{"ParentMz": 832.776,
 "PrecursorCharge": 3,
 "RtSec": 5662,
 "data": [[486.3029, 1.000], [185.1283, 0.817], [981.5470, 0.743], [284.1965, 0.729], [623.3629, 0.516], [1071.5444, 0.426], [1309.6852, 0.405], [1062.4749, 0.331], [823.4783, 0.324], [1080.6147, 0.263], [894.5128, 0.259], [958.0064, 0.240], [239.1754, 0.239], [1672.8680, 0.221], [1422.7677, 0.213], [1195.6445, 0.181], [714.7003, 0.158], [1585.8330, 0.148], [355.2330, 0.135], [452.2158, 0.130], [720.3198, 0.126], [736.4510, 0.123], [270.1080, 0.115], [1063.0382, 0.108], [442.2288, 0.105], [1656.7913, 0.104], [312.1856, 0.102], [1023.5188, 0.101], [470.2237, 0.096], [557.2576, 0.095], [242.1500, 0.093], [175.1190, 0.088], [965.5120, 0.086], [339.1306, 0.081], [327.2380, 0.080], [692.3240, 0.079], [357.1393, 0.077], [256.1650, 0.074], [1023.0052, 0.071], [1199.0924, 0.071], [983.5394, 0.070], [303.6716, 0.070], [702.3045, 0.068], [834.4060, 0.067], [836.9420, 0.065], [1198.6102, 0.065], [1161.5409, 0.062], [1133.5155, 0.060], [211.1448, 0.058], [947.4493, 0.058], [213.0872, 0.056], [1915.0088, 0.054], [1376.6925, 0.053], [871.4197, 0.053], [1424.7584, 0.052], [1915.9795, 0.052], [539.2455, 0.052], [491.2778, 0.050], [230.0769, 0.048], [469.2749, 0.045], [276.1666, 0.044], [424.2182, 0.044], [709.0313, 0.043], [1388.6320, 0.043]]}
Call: LAVAPN(+0.98)GSISYINDVSASIHPITR (secure)
Elemental formula: C110H178N30O36 | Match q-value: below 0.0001 | Precursor neutral mass: 2495.306 Da | Residues the ladder does not order: L1-A2, P5-N6, G7-I9, P21-I22
Annotated peaks: 175.1190 -> y1; 185.1283 -> b2; 211.1448 -> internal-PI; 213.0872 -> internal-PN(+0.98); 230.0769 -> internal-ND; 242.1500 -> internal-AVA; 270.1080 -> internal-PN(+0.98)G; 276.1666 -> y2; 284.1965 -> b3; 303.6716 -> y5-17^2; 312.1856 -> y5^2; 327.2380 -> a4; 355.2330 -> b4; 357.1393 -> internal-PN(+0.98)GS; 442.2288 -> internal-INDV; 469.2749 -> y4-17; 470.2237 -> internal-PN(+0.98)GSI; 486.3029 -> y4; 491.2778 -> y9^2; 557.2576 -> internal-PN(+0.98)GSIS; 623.3629 -> y5; 736.4510 -> y6; 823.4783 -> y7; 836.9420 -> y15^2; 894.5128 -> y8; 965.5120 -> y18^2; 981.5470 -> y9; 1063.0382 -> y20-17^2; 1071.5444 -> y20^2; 1080.6147 -> y10; 1195.6445 -> y11; 1309.6852 -> y12; 1422.7677 -> y13; 1585.8330 -> y14; 1672.8680 -> y15

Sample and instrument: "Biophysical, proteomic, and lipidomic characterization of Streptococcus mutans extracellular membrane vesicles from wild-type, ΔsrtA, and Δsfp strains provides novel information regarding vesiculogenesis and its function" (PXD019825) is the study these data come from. Species of origin: Streptococcus mutans serotype C. Experimental condition: material: cytoplasmic membrane; medium: Terleckyj defined medium; genotype: wild type. The sample was digested using trypsin. Mass spectrometer: Q Exactive HF.